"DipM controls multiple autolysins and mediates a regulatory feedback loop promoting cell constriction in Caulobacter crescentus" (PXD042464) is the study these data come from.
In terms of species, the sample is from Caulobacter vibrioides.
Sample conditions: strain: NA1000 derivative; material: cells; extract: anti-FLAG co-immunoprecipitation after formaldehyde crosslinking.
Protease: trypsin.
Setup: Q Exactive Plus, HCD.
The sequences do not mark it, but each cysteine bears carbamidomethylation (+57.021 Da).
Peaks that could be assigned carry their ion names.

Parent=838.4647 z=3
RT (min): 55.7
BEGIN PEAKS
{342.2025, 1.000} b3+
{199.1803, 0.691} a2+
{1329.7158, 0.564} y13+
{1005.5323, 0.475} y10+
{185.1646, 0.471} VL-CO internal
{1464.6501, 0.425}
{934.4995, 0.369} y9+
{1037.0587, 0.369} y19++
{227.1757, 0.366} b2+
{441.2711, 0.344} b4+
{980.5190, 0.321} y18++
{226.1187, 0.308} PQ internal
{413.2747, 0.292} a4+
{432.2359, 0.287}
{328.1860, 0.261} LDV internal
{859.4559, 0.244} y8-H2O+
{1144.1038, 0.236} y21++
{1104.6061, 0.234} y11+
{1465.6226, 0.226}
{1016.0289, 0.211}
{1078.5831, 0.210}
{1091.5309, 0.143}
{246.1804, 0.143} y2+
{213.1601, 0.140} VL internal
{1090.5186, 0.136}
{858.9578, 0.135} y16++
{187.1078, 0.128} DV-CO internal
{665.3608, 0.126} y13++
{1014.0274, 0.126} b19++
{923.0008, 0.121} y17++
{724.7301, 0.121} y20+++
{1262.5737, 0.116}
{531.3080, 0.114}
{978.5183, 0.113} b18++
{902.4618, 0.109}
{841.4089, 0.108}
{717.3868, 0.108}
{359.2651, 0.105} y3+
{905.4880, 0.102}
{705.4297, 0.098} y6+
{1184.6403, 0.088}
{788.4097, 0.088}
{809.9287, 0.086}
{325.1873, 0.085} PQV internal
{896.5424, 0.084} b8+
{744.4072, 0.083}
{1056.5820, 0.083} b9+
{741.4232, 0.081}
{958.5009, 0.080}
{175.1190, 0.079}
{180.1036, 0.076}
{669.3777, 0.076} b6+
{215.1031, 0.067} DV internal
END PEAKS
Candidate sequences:
  LLDVLDKVCKPQVAGGDFAQLVK, 99%
Theoretical neutral mass: 2512.3723 Da; Matched intensity: 74%; Bond coverage: 17 of 22; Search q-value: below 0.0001; Species: Caulobacter vibrioides